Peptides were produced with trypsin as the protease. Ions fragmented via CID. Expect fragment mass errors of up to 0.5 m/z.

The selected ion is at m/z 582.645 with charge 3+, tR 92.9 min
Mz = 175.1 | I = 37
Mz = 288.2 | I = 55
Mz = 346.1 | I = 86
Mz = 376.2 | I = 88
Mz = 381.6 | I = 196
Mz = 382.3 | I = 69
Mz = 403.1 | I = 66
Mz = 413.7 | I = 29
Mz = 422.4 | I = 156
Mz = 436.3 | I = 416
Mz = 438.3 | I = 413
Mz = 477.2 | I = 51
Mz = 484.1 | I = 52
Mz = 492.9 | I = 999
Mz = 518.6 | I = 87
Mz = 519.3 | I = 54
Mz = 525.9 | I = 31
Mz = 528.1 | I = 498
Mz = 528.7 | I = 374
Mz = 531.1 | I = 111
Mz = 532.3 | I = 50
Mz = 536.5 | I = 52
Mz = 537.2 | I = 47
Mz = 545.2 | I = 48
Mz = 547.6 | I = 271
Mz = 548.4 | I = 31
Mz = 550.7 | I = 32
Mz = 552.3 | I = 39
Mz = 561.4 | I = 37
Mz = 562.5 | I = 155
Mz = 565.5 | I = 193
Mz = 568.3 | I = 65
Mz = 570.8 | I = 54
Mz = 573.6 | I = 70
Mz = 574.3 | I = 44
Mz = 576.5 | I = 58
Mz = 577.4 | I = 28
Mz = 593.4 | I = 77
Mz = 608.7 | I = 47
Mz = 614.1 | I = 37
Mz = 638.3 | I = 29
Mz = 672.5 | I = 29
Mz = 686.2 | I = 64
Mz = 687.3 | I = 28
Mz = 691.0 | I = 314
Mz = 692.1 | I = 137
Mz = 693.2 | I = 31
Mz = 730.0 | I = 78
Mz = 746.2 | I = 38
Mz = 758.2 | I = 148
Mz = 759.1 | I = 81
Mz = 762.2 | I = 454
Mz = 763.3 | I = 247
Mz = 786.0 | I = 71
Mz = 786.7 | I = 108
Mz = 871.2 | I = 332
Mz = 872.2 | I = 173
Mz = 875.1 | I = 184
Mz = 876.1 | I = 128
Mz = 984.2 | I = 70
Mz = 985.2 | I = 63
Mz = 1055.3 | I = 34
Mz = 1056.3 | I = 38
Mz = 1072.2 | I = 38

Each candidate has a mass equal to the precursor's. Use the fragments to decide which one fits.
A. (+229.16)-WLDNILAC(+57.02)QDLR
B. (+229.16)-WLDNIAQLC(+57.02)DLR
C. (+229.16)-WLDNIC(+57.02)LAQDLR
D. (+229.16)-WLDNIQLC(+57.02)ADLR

Select A ((+229.16)-WLDNILAC(+57.02)QDLR).

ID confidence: 0.99
Fragment matches: 175.1 = y1 | 346.1 = y5++ | 381.6 = y6++ | 403.1 = y3 | 436.3 = b5++ | 438.3 = y7++ | 492.9 = b6++ | 528.1 = b7++ | 531.1 = y4 | 532.3 = y4 iso1 | 691.0 = y5 | 692.1 = y5 iso1 | 758.2 = b4 | 759.1 = b4 iso1 | 762.2 = y6 | 763.3 = y6 iso1 | 786.7 = b11++ | 871.2 = b5 | 872.2 = b5 iso1 | 875.1 = y7 | 876.1 = y7 iso1 | 1055.3 = b7